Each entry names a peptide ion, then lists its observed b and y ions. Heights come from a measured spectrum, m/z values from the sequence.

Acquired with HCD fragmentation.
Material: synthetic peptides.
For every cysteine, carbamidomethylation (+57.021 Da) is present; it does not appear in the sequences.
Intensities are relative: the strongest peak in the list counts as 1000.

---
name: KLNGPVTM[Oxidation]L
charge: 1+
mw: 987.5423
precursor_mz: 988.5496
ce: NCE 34
mzs: [279.14,356.23,380.18,413.25,479.25,510.30,576.31,609.37,633.33,710.42,747.37,857.45]
intensities: [280,236,1000,246,112,99,608,804,617,535,155,122]
ion: ["y2","b3","y3","b4","y4","b5","y5","b6","y6","b7","y7","b8"]

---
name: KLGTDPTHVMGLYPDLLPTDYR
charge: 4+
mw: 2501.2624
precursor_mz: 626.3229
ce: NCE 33
mzs: [175.12,242.19,326.16,338.18,382.70,425.72,453.21,475.26,515.28,540.78,545.28,554.26,569.29,580.30,612.34,625.83,651.31,707.36,713.38,755.89,764.39,813.40,850.44,869.95,877.48,949.51,992.50,1080.55,1137.57,1250.66]
intensities: [135,23,520,519,36,58,45,38,67,34,19,112,185,7,92,355,1000,352,16,8,65,331,23,75,23,25,15,17,10,23]
ion: ["y1","b2","y5++","y2","y6++","b8++","y3","b9++","b5","b10++","y9++","y4","b11++","b16+++","b6","b12++","y5","b13++","b7","b14++","y6","b15++","b8","b16++","y7","b9","y8","b10","b11","b12"]

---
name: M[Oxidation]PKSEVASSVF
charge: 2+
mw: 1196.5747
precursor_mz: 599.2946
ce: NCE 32
mzs: [166.09,245.10,265.15,344.67,373.19,380.19,423.70,460.22,467.22,516.76,589.27,688.33,759.37,846.40,933.43,1032.50]
intensities: [908,43,459,209,70,753,174,58,138,22,245,879,619,287,1000,144]
ion: ["y1","b2","y2","b6++","b3","b7++","b8++","b4","b9++","b10++","b5","b6","b7","b8","b9","b10"]

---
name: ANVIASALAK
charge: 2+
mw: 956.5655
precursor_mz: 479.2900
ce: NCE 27
mzs: [147.11,186.09,218.15,285.16,331.23,337.22,386.75,398.24,402.27,443.77,469.28,489.30,556.31,560.34,627.35,673.42,740.43,772.49,811.47,886.54]
intensities: [21,1000,56,439,36,16,33,41,29,8,9,139,2,831,2,715,1,264,1,9]
ion: ["y1","b2","y2","b3","y3","y7++","y8++","b4","y4","y9++","b5","y5","b6","y6","b7","y7","b8","y8","b9","y9"]